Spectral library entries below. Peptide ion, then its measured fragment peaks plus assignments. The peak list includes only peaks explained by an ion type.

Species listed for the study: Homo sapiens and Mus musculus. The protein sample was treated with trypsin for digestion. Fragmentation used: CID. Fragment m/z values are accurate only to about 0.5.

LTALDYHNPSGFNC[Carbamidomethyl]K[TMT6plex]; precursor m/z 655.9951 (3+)
```text
[325.88]=187 [y(3)++]
[376.29]=604 [y(1)+]
[377.41]=164 [y(1)+ isotope]
[514.29]=155 [b(5)+]
[519.67]=305 [y(7)++]
[536.41]=613 [y(2)+]
[537.36]=186 [y(2)+ isotope]
[650.34]=513 [y(3)+]
[715.92]=190 [b(13)++]
[726.93]=144 [y(10)++]
[784.53]=847 [y(11)++]
[795.91]=182 [b(14)++]
[841.20]=380 [y(12)++]
[876.83]=999 [y(13)++]
[927.10]=112 [y(14)++]
[928.42]=205 [b(8)+]
```
Match confidence: 99%

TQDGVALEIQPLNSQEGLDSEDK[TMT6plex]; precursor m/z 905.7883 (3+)
```text
[376.19]=33 [y(1)+]
[491.28]=66 [y(2)+]
[620.30]=34 [y(3)+]
[667.41]=48 [b(7)-H2O+]
[668.95]=82 [y(10)++]
[685.48]=47 [b(7)+]
[707.28]=63 [y(4)+]
[796.37]=27 [b(8)-H2O+]
[814.23]=37 [b(8)+]
[822.47]=143 [y(5)+]
[823.37]=35 [y(5)+ isotope]
[831.16]=999 [y(13)++]
[862.43]=22 [b(16)++]
[895.07]=144 [y(14)++]
[927.45]=118 [b(9)+]
[928.33]=37 [b(9)+ isotope]
[947.44]=24 [b(18)++]
[951.85]=101 [y(15)++]
[992.44]=28 [y(7)+]
[1016.28]=209 [y(16)++]
[1037.49]=42 [b(10)-H2O+]
[1038.43]=17 [b(10)-H2O+ isotope]
[1055.60]=292 [b(10)+]
[1056.61]=118 [b(10)+ isotope]
[1072.57]=64 [y(17)++]
[1108.29]=86 [y(18)++]
```
Match confidence: 99%

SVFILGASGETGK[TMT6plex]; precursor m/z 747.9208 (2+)
```text
[334.27]=176 [b(3)+]
[376.36]=407 [y(1)+]
[377.26]=135 [y(1)+ isotope]
[429.33]=140 [b(4)-H2O+]
[433.24]=951 [y(2)+]
[434.22]=334 [y(2)+ isotope]
[447.32]=425 [b(4)+]
[525.07]=201 [y(9)++]
[534.26]=817 [y(3)+]
[535.35]=349 [y(3)+ isotope]
[542.39]=275 [b(5)-H2O+]
[560.32]=209 [b(5)+]
[599.38]=237 [b(6)-H2O+]
[617.39]=138 [b(6)+]
[655.35]=648 [y(11)++]
[663.30]=340 [y(4)+]
[670.30]=430 [b(7)-H2O+]
[688.33]=346 [b(7)+]
[720.44]=999 [y(5)+]
[757.31]=157 [b(8)-H2O+]
[775.36]=293 [b(8)+]
[807.47]=905 [y(6)+]
[814.60]=115 [b(9)-H2O+]
[878.48]=281 [y(7)+]
[935.46]=822 [y(8)+]
[961.47]=172 [b(10)+]
[1048.53]=247 [y(9)+]
[1062.61]=205 [b(11)+]
```
Match confidence: 99%

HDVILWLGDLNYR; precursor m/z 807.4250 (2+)
```text
[253.29]=160 [b(2)+]
[334.07]=295 [b(3)-H2O+]
[338.06]=62 [y(2)+]
[352.16]=186 [b(3)+]
[437.16]=133 [a(4)+]
[452.10]=57 [y(3)+]
[465.36]=347 [b(4)+]
[550.34]=99 [a(5)+]
[565.31]=364 [y(4)+]
[578.34]=469 [b(5)+]
[680.26]=301 [y(5)+]
[737.23]=999 [y(6)+]
[738.40]=59 [y(6)+ isotope]
[764.40]=406 [b(6)+]
[765.39]=82 [b(6)+ isotope]
[798.50]=412 [prec-H2O++]
[849.61]=77 [a(7)+]
[850.37]=495 [y(7)+]
[851.20]=69 [y(7)+ isotope]
[877.46]=578 [b(7)+]
[878.45]=99 [b(7)+ isotope]
[916.47]=84 [b(8)-H2O+]
[934.49]=203 [b(8)+]
[935.68]=61 [b(8)+ isotope]
[1036.47]=820 [y(8)+]
[1037.55]=108 [y(8)+ isotope]
[1049.69]=154 [b(9)+]
[1144.54]=67 [b(10)-H2O+]
[1149.66]=612 [y(9)+]
[1162.39]=52 [b(10)+]
[1262.80]=531 [y(10)+]
[1276.49]=74 [b(11)+]
[1361.73]=206 [y(11)+]
[1476.93]=73 [y(12)+]
```
Match confidence: 99%

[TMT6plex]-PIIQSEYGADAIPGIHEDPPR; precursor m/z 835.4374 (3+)
```text
[351.32]=36 [y(3)-H2O+]
[369.26]=525 [y(3)+]
[370.25]=106 [y(3)+ isotope]
[440.24]=104 [b(2)+]
[509.42]=325 [y(9)++]
[530.90]=110 [b(7)++ or y(15)-H2O+++]
[553.35]=89 [b(3)+]
[559.29]=213 [b(8)++]
[594.78]=181 [b(9)++]
[601.43]=87 [y(11)++]
[643.62]=181 [b(10)-H2O++]
[652.30]=43 [b(10)++]
[678.83]=193 [b(11)-H2O++]
[681.49]=156 [b(4)+]
[682.50]=63 [b(4)+ isotope]
[687.89]=202 [b(11)++]
[735.54]=71 [b(12)-H2O++]
[744.44]=63 [b(12)++]
[750.34]=108 [y(6)+]
[768.65]=48 [b(5)+]
[804.65]=76 [y(15)++]
[897.56]=270 [b(6)+]
[898.47]=85 [b(6)+ isotope]
[1017.56]=999 [y(9)+]
[1018.57]=403 [y(9)+ isotope]
[1060.69]=89 [b(7)+]
[1061.57]=55 [b(7)+ isotope]
[1068.49]=981 [b(18)++]
[1117.77]=44 [b(8)+]
[1130.55]=37 [y(10)+]
[1374.89]=80 [b(11)+]
[1375.74]=77 [b(11)+ isotope]
[1487.84]=337 [b(12)+]
[1488.88]=187 [b(12)+ isotope]
```
Match confidence: 99%

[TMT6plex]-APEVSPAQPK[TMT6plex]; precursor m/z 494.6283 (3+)
```text
[237.06]=194 [y(2)++]
[301.20]=93 [b(1)+]
[357.28]=46 [b(5)++]
[376.63]=226 [y(5)-NH3++ or y(5)-H2O++]
[385.27]=832 [y(5)++]
[405.91]=70 [b(6)++]
[428.88]=54 [y(6)++]
[432.17]=20 [b(7)-H2O++]
[441.30]=202 [b(7)++]
[473.29]=999 [y(2)+]
[474.28]=139 [y(2)+ isotope]
[505.23]=41 [b(8)++]
[601.40]=81 [y(3)+]
[602.29]=15 [y(3)+ isotope]
[626.31]=132 [b(4)+]
[627.13]=28 [b(4)+ isotope]
[695.38]=55 [b(5)-H2O+]
[713.38]=970 [b(5)+]
[714.43]=88 [b(5)+ isotope]
[769.31]=20 [y(5)+]
[881.45]=47 [b(7)+]
[882.33]=15 [b(7)+ isotope]
[1009.44]=44 [b(8)+]
[1010.30]=14 [b(8)+ isotope]
```
Match confidence: 99%